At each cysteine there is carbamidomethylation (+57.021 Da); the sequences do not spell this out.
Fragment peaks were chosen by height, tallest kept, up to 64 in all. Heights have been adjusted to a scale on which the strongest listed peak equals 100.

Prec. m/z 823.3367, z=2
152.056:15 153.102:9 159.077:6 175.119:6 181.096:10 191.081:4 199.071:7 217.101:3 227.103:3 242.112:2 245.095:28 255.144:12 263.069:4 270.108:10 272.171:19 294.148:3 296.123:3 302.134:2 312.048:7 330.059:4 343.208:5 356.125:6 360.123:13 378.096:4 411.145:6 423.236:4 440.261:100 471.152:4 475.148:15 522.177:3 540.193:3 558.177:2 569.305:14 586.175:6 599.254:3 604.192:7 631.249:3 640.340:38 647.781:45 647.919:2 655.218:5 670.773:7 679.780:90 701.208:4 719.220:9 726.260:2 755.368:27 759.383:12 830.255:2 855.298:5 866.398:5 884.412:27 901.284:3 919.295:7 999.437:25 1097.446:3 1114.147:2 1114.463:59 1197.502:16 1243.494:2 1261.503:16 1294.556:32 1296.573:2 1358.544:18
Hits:
  ASEPM(ox)DDEDAEPAPR (confidence 99%)
Modifications: oxidation on M5
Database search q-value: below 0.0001
Precursor neutral mass: 1644.659 Da
Residues the ladder does not order: A1-S2
Matched peaks: b2 159.077; y1 175.119; PM(ox)-CO internal 217.101; EP internal 227.103; PM(ox) internal 245.095; y2-NH3 255.144; M(ox)D internal 263.069; b3-H2O 270.108; y2 272.171; y3 343.208; PM(ox)D internal 360.123; M(ox)DD internal 378.096; y4-NH3 423.236; y4 440.261; PM(ox)DD internal 475.148; y5 569.305; y11-CH4SO^2 599.254; PM(ox)DDE internal 604.192; y11^2 631.249; y6 640.340; y12-CH4SO^2 647.781; y12-H2O^2 670.773; y12^2 679.780; PM(ox)DDED internal 719.220; y7 755.368; y8-H2O 866.398; y8 884.412; y9 999.437; y10-NH3 1097.446; y10 1114.463; y11-CH4SO 1197.502; y11-H2O 1243.494; y11 1261.503; y12-CH4SO 1294.556; y12 1358.544

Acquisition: Material from Cupriavidus metallidurans CH34 was analysed. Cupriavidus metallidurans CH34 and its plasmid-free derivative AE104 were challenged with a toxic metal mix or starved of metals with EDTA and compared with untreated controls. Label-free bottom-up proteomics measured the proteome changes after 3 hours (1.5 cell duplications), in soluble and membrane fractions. Ultrasonication, ultracentrifugation into soluble and membrane fractions, SP3 digestion with trypsin/Lys-C, C18 cleanup; 180 min nanoLC gradient, Orbitrap Exploris 480 with FAIMS, label-free. Sample conditions: medium: Tris-buffered mineral salt medium with sodium gluconate. Protease for the digest: trypsin. Mass spectrometer Orbitrap Exploris 480, fragmentation HCD.